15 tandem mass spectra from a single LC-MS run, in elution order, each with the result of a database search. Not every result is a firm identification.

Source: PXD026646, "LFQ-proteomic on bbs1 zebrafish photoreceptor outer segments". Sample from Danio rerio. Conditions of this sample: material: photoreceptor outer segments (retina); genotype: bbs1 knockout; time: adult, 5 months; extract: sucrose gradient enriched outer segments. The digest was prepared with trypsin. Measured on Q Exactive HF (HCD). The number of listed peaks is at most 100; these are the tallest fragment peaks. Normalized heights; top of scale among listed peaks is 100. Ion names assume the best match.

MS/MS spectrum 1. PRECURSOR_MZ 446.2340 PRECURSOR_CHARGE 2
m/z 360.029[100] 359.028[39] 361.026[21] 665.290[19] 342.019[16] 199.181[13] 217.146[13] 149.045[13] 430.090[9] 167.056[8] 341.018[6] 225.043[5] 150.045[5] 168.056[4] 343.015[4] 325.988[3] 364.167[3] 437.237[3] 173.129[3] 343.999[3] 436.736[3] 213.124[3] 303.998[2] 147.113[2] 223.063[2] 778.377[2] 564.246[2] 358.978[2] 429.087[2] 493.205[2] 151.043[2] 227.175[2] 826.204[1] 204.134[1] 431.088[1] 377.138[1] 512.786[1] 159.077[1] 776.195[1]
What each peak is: 147.113 y1+ | 204.134 y2+ | 364.167 y3+ | 493.205 y4+ | 564.246 y5+ | 665.290 y6+ | 778.377 y7+ | 227.175 b2+ | 199.181 a2+
Proposed peptide: LITAEC(cam)GK
Confidence: 95%
PTMs: carbamidomethylation on C6

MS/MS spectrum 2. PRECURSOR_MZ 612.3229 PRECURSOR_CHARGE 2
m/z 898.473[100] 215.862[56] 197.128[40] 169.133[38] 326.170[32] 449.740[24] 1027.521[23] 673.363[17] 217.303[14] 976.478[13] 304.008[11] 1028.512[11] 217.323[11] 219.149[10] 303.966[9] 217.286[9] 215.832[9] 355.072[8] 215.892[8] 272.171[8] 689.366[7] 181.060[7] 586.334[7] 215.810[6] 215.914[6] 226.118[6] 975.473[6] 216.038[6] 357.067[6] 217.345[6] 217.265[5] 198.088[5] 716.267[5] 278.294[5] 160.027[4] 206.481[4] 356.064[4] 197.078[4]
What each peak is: 272.171 y2+ | 586.334 y6+ | 673.363 y7+ | 898.473 y9+ | 449.740 y9++ | 1027.521 y10+ | 197.128 b2+ | 326.170 b3+ | 169.133 a2+ | 226.118 PQ internal
Proposed peptide: PVEPQSGSGLPR
Confidence: 85%
PTMs: none

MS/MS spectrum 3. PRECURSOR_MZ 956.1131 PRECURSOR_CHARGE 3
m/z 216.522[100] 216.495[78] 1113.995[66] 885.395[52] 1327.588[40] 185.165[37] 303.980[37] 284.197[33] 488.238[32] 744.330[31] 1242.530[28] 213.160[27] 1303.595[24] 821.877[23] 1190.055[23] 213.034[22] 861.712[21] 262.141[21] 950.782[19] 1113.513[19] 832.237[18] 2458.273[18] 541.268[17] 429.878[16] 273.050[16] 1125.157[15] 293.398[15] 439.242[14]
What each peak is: 262.141 y2+ | 488.238 y4+ | 541.268 y9++ | 1242.530 y22++ | 861.712 y23+++ | 1327.588 y24++ | 885.395 y24+++ | 213.160 b2+ | 284.197 b3+ | 1190.055 b22++ | 185.165 a2+
Proposed peptide: VIAVEEPEKDN(deam)GTSGEENRPPEPEDK
Confidence: 70%
Could also be: VIAVEEPEKDNGTSGEEN(deam)RPPEPEDK (15%)
Too few site-determining ions to place the modification firmly.

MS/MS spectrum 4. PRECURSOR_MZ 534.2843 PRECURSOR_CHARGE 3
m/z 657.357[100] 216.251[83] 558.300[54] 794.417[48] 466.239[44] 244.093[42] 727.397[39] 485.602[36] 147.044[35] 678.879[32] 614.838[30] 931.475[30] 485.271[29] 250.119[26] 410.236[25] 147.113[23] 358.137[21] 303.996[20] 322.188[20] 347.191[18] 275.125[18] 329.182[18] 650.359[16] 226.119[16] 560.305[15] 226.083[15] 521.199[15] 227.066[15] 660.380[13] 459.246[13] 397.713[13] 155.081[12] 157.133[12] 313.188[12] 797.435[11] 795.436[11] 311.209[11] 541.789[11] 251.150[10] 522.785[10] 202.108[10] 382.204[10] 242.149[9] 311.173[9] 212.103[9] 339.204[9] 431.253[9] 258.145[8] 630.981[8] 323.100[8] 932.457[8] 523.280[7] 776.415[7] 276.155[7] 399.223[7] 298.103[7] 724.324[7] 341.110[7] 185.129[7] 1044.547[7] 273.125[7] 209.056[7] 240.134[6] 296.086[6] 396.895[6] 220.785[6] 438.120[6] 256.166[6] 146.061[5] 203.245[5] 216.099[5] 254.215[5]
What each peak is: 147.113 y1+ | 727.397 y6+ | 558.300 y9++ | 614.838 y10++ | 410.236 y10+++ | 678.879 y11++ | 244.093 b2+ | 226.083 b2-H2O+ | 227.066 b2-NH3+ | 216.099 a2+ | 313.188 PKS internal
Proposed peptide: ENQLKM(ox)LPKSMHK at M+1
Confidence: 40%

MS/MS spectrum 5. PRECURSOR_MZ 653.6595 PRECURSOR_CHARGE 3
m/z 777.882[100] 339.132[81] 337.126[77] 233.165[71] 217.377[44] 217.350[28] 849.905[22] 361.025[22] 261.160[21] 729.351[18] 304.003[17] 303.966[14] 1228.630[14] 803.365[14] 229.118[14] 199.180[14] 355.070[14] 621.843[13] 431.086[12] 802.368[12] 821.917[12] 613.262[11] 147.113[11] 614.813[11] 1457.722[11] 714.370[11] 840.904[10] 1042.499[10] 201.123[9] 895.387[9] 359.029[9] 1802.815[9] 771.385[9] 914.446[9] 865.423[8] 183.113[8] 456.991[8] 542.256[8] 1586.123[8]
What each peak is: 147.113 y1+ | 1228.630 y11+ | 614.813 y11++ | 714.370 y13++ | 771.385 y14++ | 821.917 y15++ | 865.423 y16++ | 229.118 b2+ | 849.905 b16++ | 914.446 y17-NH3++ | 201.123 a2+
Proposed peptide: LDSTNAQSVQMDHASLLK at M+1
Confidence: 90%
PTMs: none

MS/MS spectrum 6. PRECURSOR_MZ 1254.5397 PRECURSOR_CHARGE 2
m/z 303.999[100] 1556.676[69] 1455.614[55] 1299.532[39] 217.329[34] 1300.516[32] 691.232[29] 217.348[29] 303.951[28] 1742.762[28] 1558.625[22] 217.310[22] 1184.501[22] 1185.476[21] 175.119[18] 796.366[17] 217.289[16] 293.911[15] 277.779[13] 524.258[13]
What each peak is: 175.119 y1+ | 524.258 y3+ | 796.366 y6+ | 1184.501 y10+ | 1299.532 y11+ | 1455.614 y13+ | 1556.676 y14+ | 1742.762 y16+
Proposed peptide: YGSGSGQQSVTGVDSADDANSYWR at M+1
Confidence: 90%
PTMs: none

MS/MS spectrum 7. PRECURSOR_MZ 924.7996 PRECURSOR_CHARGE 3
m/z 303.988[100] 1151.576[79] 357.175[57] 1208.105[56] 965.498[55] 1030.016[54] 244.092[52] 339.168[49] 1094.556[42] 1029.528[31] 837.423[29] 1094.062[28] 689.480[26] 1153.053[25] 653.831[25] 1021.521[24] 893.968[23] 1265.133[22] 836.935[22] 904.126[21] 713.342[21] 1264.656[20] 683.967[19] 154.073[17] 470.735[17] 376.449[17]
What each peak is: 836.935 y15++ | 965.498 y18++ | 1029.528 y19++ | 1094.062 y20++ | 1151.576 y21++ | 1208.105 y22++ | 1264.656 y23++ | 244.092 b2+ | 357.175 b3+ | 339.168 b3-H2O+ | 1094.556 y20++ 13C
Proposed peptide: ENLLDEQGSIGLRQDQIENQTAATK at M+1
Confidence: 90%
PTMs: none

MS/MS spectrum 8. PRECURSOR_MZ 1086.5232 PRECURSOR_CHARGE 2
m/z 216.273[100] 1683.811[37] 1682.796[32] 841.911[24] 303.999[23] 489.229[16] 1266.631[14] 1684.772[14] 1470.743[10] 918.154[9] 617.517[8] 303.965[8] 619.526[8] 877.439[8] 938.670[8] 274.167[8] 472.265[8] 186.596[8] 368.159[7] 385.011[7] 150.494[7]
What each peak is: 1266.631 y13+ | 1470.743 y15+ | 1682.796 y17+ | 841.911 y17++ | 877.439 y18++ | 489.229 b5+ | 1683.811 y17+ 13C
Proposed peptide: TSTQAPDGFGLSTGGANYSLAR at M+1
Confidence: 60%

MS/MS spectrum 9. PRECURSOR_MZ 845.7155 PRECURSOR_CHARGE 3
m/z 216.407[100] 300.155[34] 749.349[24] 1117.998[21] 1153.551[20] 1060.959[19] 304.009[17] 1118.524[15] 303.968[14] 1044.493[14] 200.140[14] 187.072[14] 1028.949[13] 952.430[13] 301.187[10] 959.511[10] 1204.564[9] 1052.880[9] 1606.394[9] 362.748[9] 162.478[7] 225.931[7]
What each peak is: 749.349 y7+ | 952.430 y18++ | 1060.959 y20++ | 187.072 b2+ | 300.155 b3+
Proposed peptide: GEILGC(cam)FGLTEPNHGSDPAGM(ox)ETK at M+2
Confidence: 60%

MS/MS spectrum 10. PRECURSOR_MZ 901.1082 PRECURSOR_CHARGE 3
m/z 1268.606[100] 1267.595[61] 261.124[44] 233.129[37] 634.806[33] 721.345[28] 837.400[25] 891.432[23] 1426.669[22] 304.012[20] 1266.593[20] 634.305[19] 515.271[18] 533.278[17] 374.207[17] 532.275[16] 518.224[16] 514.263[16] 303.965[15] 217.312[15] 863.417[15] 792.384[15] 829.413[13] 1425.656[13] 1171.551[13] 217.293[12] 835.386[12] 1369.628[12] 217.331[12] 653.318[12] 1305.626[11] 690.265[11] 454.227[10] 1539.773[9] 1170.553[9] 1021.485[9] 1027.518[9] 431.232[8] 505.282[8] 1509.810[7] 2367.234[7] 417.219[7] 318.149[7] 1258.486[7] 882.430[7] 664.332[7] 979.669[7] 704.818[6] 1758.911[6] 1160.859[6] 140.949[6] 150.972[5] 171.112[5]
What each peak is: 664.332 y7+ | 721.345 y8+ | 792.384 y9+ | 863.417 y10+ | 1021.485 y12+ | 837.400 y18++ | 518.224 b5+ | 829.413 b8+ | 1027.518 b10+ | 454.227 b5-CH4SO+
Proposed peptide: AAEM(ox)VPTLPTPPTDELSAAAGSSANASK at M+1
Confidence: 90%
PTMs: oxidation on M4

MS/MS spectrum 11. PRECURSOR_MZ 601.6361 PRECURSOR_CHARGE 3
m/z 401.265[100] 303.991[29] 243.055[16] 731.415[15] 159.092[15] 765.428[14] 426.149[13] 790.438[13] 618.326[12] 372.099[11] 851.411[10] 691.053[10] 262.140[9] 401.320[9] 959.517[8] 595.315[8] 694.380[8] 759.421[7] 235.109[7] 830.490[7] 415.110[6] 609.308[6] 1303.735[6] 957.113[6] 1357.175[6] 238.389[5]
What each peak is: 595.315 y5+ | 694.380 y6+ | 765.428 y7+ | 609.308 b6+ | 851.411 b8+ | 159.092 W immonium
Proposed peptide: HVDGSLNQWAVTFAEK at M+1
Confidence: 90%
PTMs: none

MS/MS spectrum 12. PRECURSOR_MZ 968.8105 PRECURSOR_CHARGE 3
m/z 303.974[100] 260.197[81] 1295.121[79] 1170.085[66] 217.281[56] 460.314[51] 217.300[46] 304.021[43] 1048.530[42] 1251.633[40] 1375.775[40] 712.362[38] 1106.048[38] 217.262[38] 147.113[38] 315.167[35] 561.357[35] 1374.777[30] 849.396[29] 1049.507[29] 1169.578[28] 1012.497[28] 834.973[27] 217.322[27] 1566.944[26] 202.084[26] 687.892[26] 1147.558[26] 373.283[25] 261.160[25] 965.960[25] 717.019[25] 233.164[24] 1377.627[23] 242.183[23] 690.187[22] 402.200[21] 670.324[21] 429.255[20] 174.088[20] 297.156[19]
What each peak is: 147.113 y1+ | 260.197 y2+ | 1374.777 y13+ | 687.892 y13++ | 1169.578 y23++ | 202.084 b2+ | 315.167 b3+ | 402.200 b4+ | 297.156 b3-H2O+ | 174.088 a2+ | 1170.085 y23++ 13C | 1375.775 y13+ 13C
Proposed peptide: NSLSYGADAGGGWYEPAPGVRPPDLDLK at M+2
Confidence: 90%
PTMs: none

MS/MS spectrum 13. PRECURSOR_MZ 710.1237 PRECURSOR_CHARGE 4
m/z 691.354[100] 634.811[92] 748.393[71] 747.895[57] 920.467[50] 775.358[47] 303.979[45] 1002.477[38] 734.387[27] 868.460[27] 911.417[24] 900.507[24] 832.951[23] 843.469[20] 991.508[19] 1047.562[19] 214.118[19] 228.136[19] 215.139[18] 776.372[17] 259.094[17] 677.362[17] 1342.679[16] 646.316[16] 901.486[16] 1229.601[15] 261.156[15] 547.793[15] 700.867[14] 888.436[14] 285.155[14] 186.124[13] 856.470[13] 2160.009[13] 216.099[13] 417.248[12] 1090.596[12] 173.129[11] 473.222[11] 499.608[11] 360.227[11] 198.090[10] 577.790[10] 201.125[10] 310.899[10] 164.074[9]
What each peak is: 261.156 y2+ | 360.227 y3+ | 417.248 y4+ | 646.316 y6+ | 775.358 y7+ | 888.436 y8+ | 1002.477 y9+ | 1229.601 y12+ | 1342.679 y13+ | 577.790 b10++ | 634.811 b11++ | 691.354 b12++ | 747.895 b13++ | 832.951 b15++ | 868.460 b16++ | 1047.562 y20-NH3++ | 173.129 IS-CO internal | 186.124 VN-CO internal | 201.125 IS internal | 214.118 VN internal | 228.136 NI internal | 285.155 AVN internal | 748.393 b13++ 13C
Proposed peptide: FRGHLDNISNNLLIGAVNIENDGVNK at M+1
Confidence: 99%
PTMs: none

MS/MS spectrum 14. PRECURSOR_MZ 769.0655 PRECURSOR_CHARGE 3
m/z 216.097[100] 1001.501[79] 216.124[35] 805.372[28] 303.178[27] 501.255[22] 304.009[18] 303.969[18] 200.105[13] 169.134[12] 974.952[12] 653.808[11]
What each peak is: 303.178 y2+ | 805.372 y7+ | 1001.501 y9+ | 501.255 y9++ | 200.105 b2+
Proposed peptide: AQGLYETINLSIPVGTQTDQR at M+1
Confidence: 60%

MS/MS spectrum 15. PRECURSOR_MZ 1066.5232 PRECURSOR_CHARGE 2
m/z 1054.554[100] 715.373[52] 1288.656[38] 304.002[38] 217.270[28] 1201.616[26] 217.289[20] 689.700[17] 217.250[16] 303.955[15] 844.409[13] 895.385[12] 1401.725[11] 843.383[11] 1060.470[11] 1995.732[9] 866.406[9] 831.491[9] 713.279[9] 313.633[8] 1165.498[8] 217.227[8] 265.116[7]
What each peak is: 715.373 y6+ | 844.409 y7+ | 1054.554 y9+ | 1201.616 y10+ | 1288.656 y11+ | 1401.725 y12+ | 843.383 b8+ | 713.279 b7-NH3+ | 1060.470 b10-NH3+
Proposed peptide: SLADDNNLSFPLEPLSNER at M+1
Confidence: 90%
PTMs: none